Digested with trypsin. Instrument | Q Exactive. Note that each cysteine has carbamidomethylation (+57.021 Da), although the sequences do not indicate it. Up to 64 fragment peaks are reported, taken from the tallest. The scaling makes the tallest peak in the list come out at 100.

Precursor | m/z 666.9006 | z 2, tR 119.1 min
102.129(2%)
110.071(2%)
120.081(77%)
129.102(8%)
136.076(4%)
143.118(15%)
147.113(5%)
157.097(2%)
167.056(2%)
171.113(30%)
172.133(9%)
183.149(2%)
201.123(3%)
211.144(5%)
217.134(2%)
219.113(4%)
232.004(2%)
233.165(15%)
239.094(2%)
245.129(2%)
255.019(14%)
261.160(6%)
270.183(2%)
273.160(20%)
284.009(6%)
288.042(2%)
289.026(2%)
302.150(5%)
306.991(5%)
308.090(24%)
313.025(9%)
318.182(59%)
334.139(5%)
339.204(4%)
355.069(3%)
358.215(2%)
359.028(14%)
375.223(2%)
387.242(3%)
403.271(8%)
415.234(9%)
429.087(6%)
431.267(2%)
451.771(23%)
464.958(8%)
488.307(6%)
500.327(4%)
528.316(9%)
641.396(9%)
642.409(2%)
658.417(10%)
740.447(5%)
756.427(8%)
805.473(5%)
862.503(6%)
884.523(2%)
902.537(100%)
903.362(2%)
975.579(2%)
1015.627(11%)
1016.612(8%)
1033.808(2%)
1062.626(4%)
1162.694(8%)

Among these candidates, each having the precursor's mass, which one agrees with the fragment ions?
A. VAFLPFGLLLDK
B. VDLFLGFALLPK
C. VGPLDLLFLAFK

The answer is VAFLPFGLLLDK, option A. Series b and y, matched ions: 13 for A, 1 for B and 2 for C.

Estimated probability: 0.99
Peak identities: imm F (120.081); y1-18 (129.102); a2 (143.118); y1 (147.113); b2 (171.113); int. LP-28 (183.149); int. LP (211.144); int. PF-28 (217.134); int. AF (219.113); int. FL-28 (233.165); int. PF (245.129); int. FL (261.160); int. PFG (302.150); b3 (318.182); int. FLP (358.215); y3 (375.223); a4 (403.271); int. LPFG (415.234); b4 (431.267); y8^2 (451.771); y4 (488.307); a5 (500.327); b5 (528.316); y6-17 (641.396); y6 (658.417); y7 (805.473); y8-18 (884.523); y8 (902.537); y9 (1015.627); y10 (1162.694)